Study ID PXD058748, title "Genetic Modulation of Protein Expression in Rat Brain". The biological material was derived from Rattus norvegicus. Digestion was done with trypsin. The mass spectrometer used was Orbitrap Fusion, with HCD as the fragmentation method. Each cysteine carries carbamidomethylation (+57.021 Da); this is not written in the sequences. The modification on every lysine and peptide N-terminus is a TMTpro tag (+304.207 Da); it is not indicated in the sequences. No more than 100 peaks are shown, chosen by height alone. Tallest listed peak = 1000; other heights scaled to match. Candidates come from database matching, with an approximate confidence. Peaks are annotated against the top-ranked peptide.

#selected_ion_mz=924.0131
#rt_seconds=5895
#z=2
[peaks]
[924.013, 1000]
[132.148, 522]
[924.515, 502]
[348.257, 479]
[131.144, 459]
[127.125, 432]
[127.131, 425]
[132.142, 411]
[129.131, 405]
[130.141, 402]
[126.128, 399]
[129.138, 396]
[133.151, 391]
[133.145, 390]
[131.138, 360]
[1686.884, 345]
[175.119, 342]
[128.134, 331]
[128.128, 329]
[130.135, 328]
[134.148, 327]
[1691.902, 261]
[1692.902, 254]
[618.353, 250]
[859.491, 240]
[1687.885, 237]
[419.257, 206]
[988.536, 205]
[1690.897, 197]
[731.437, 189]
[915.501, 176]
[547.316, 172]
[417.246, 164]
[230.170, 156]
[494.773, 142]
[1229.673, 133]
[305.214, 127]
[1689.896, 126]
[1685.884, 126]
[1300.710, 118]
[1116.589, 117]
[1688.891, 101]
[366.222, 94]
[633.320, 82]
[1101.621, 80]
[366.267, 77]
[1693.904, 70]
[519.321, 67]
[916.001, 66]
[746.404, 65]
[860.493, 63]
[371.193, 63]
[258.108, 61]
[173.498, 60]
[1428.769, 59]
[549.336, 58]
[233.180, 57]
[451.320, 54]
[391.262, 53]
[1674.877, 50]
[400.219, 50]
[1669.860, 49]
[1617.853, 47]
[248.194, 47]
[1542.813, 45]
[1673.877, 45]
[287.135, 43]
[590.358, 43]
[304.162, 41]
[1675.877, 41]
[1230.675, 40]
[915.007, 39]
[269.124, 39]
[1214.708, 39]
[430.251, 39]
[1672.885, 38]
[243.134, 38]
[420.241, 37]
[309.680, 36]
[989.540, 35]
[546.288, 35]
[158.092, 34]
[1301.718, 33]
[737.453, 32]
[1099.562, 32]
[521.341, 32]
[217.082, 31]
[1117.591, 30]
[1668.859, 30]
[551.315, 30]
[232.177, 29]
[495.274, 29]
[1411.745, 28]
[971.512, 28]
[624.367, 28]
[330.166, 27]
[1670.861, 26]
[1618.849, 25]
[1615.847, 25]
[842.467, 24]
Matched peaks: 126.128 is reporter ion, 127.125 is reporter ion, 127.131 is reporter ion, 128.128 is reporter ion, 128.134 is reporter ion, 129.131 is reporter ion, 129.138 is reporter ion, 130.135 is reporter ion, 130.141 is reporter ion, 131.138 is reporter ion, 131.144 is reporter ion, 132.142 is reporter ion, 132.148 is reporter ion, 133.145 is reporter ion, 133.151 is reporter ion, 134.148 is reporter ion, 158.092 is y_1-NH3, 175.119 is y_1, 217.082 is int(SE), 243.134 is int(EL), 258.108 is int(QE), 287.135 is y_2-NH3, 304.162 is y_2, 305.214 is intact tag, 330.166 is int(ISE), 371.193 is int(LQE), 391.262 is a_1, 400.219 is y_3-NH3, 417.246 is y_3, 419.257 is b_1, 430.251 is y_7(2+), 494.773 is y_8(2+), 495.274 is y_8(2+) 13C, 519.321 is a_2, 546.288 is y_4, 547.316 is b_2, 590.358 is a_3, 618.353 is b_3, 633.320 is y_5, 731.437 is b_4, 746.404 is y_6, 842.467 is b_5-NH3, 859.491 is b_5, 860.493 is b_5 13C, 915.007 is precursor-H2O(2+), 915.501 is precursor-NH3(2+), 916.001 is precursor-NH3(2+) 13C, 924.013 is precursor(2+), 924.515 is precursor(2+) 13C, 971.512 is b_6-NH3, 988.536 is b_6, 989.540 is b_6 13C, 1099.562 is y_9-NH3, 1101.621 is b_7, 1116.589 is y_9, 1117.591 is y_9 13C, 1214.708 is b_8, 1229.673 is y_10, 1230.675 is y_10 13C, 1300.710 is y_11, 1301.718 is y_11 13C, 1411.745 is y_12-NH3, 1428.769 is y_12
Candidate: NQALQELISELER
Certainty: secure
Other possibilities: nothing close
Monoisotopic mass: 1846.0121 Da
Precursor error: -0.2 ppm
Protein match: E3 ubiquitin-protein ligase TRIM21 (Trim21, D4ACF2)
Location: 235-247
Precursor neutral mass: 1846.012 Da
Stretches of unproven order: none